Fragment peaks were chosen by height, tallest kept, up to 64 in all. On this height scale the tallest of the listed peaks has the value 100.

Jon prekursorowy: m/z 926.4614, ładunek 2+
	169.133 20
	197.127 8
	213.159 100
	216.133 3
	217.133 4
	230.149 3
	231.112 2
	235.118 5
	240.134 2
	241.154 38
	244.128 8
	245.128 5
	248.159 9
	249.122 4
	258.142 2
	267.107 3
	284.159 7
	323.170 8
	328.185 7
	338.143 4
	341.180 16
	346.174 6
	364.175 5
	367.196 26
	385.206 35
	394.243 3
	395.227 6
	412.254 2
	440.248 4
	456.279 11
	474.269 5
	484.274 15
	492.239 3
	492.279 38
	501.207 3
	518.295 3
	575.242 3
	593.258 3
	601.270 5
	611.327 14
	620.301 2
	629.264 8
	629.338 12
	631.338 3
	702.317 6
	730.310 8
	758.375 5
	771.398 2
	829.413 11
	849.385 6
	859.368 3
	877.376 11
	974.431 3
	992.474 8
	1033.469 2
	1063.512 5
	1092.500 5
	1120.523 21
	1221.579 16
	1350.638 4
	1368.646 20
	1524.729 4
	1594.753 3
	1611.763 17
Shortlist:
  (+26.02)-TISGVFTGAYAEHPFTK | probable
Mods: an acetaldehyde adduct on the N-terminus
Theoretical neutral mass: 1850.9203 Da
Intensity explained: 77%
Protein match: Leucine--tRNA ligase (leuS, A5FMG2)
Location: 368-384
Matched peaks:
m/z 248.159: y2
m/z 395.227: y3
m/z 492.279: y4
m/z 629.338: y5
m/z 758.375: y6
m/z 829.413: y7
m/z 992.474: y8
m/z 1063.512: y9
m/z 1120.523: y10
m/z 1221.579: y11
m/z 1368.646: y12
m/z 1524.729: y14
m/z 1611.763: y15
m/z 241.154: b2
m/z 328.185: b3
m/z 385.206: b4
m/z 484.274: b5
m/z 631.338: b6
m/z 230.149: y2-H2O
m/z 474.269: y4-H2O
m/z 611.327: y5-H2O
m/z 1350.638: y12-H2O
m/z 1594.753: y15-NH3
m/z 367.196: b4-H2O
m/z 771.398: b8-H2O
m/z 213.159: a2
m/z 456.279: a5
m/z 217.133: int. PF-CO
m/z 231.112: int. FT-H2O
m/z 235.118: int. HP
m/z 240.134: int. ISG-H2O
m/z 244.128: int. SGV
m/z 245.128: int. PF
m/z 249.122: int. FT
m/z 258.142: int. ISG
m/z 267.107: int. EH
m/z 338.143: int. AEH
m/z 346.174: int. PFT
m/z 501.207: int. YAEH

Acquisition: The sample comes from Flavobacterium johnsoniae UW101. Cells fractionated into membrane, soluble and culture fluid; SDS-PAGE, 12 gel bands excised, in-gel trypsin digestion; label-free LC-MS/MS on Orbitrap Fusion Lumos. Conditions of this sample: strain: UW101; material: soluble fraction; extract: SDS-PAGE gel bands, trypsin digest. Enzyme used for proteolysis: trypsin. MS/MS acquired on Orbitrap Fusion Lumos.